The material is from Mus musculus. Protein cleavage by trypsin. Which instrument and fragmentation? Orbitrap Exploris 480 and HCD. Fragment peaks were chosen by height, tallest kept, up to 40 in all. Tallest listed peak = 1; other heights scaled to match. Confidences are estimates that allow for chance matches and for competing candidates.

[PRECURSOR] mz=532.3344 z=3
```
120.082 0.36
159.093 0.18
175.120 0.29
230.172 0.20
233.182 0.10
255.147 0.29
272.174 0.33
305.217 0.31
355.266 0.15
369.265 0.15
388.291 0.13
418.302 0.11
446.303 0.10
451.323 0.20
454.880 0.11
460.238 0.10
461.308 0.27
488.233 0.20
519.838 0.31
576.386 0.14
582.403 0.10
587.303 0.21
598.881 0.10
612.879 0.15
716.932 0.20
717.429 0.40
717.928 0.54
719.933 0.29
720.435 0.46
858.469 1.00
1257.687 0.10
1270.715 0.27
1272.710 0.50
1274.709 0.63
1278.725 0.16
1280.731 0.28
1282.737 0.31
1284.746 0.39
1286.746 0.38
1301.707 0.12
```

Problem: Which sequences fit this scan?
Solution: {"(tmtpro)-K(tmtpro)PGFWVPR": "near certain, 99%"}

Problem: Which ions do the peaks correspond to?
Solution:
175.120  y1
272.174  y2
858.469  y7
369.265  b1²⁺
446.303  b3²⁺
519.838  b4²⁺
612.879  b5²⁺
255.147  y2-NH3
488.233  internal-PGFW
587.303  internal-PGFWV
120.082  imm(F)
159.093  imm(W)
305.217  cleaved tag

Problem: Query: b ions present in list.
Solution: b1, b3, b4 and b5.